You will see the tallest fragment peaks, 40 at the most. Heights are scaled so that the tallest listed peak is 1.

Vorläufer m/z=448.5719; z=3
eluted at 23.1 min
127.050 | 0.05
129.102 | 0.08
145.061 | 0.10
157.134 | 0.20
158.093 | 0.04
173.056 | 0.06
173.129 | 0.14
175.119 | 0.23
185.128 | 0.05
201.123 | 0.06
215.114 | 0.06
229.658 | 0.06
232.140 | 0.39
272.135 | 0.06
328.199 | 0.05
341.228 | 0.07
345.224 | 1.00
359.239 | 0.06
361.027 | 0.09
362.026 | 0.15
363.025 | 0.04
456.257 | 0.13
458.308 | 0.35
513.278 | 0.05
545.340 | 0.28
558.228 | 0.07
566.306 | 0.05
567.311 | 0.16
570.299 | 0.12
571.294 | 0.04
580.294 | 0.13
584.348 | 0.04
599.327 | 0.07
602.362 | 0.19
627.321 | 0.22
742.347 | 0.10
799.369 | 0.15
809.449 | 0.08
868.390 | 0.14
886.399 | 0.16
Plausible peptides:
* AIRDGGGN(deam)GSIIGR, probability 99%
Chemical formula: C54H94N20O20 | Cleavages seen: 12 of 13 | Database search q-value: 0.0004 | Organism: Paracoccus denitrificans | Precursor neutral mass: 1342.694 Da
Explained peaks: y(1) (175.119) | y(2) (232.140) | y(3) (345.224) | y(4) (458.308) | y(4) 2+ (229.658) | y(5) (545.340) | y(6) (602.362) | y(12) 2+ (580.294) | b(2) (185.128) | b(3) (341.228) | b(4) (456.257) | b(5) (513.278) | b(6) (570.299) | b(7) (627.321) | b(8) (742.347) | b(9) (799.369) | b(10) (886.399) | y(1)-NH3 (158.093) | y(2)-NH3 (215.114) | y(3)-NH3 (328.199) | y(6)-H2O (584.348) | y(12)-H2O 2+ (571.294) | b(10)-H2O (868.390) | a(2) (157.134) | a(7) (599.327) | GS-H2O internal (127.050) | GS internal (145.061) | DG internal (173.056) | SI-CO internal (173.129) | SI internal (201.123) | RD internal (272.135)

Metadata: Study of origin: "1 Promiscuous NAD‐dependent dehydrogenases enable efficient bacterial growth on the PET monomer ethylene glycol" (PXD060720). The sample is from Paracoccus denitrificans SD1. The sample: material: cells. The digest was prepared with trypsin. How were the spectra acquired? On Orbitrap Exploris 480, using HCD.